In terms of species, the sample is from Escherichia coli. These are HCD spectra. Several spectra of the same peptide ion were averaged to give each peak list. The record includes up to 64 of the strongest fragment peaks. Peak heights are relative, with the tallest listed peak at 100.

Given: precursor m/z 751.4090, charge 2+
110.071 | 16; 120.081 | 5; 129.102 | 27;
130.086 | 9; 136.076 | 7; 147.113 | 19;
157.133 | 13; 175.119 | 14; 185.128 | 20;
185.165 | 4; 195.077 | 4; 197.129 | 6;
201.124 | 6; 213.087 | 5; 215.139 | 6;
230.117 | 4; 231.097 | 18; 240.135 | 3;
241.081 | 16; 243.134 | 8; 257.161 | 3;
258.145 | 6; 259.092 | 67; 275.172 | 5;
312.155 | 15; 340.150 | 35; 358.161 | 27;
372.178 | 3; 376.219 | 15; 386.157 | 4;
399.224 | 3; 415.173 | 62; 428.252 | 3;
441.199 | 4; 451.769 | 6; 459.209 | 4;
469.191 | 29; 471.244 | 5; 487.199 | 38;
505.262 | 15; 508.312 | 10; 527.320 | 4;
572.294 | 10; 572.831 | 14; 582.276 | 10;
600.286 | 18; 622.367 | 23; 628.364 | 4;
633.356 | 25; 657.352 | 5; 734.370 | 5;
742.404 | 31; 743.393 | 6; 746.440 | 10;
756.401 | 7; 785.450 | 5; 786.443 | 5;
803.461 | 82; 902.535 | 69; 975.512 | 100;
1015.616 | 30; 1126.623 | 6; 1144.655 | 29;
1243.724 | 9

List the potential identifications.
- EEVEIVGIKETQK 0.99

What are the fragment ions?
129.10 y1-H2O; 130.09 y1-NH3; 147.11 y1; 215.14 internal EI-CO; 230.12 internal TQ; 231.10 a2; 241.08 b2-H2O; 243.13 internal EI; 257.16 y2-H2O; 258.15 y2-NH3; 259.09 b2; 275.17 y2; 340.15 b3-H2O; 358.16 b3; 376.22 y3; 399.22 internal EIVG; 428.25 internal GIKE; 451.77 y8 2+; 459.21 a4; 469.19 b4-H2O; 471.24 internal EVEI; 487.20 b4; 505.26 y4; 508.31 y9 2+; 572.29 a5; 572.83 y10 2+; 582.28 b5-H2O; 600.29 b5; 622.37 y11 2+; 633.36 y5; 742.40 parent-H2O 2+; 746.44 y6; 785.45 y7-H2O; 786.44 y7-NH3; 803.46 y7; 902.54 y8; 1015.62 y9; 1144.66 y10; 1243.72 y11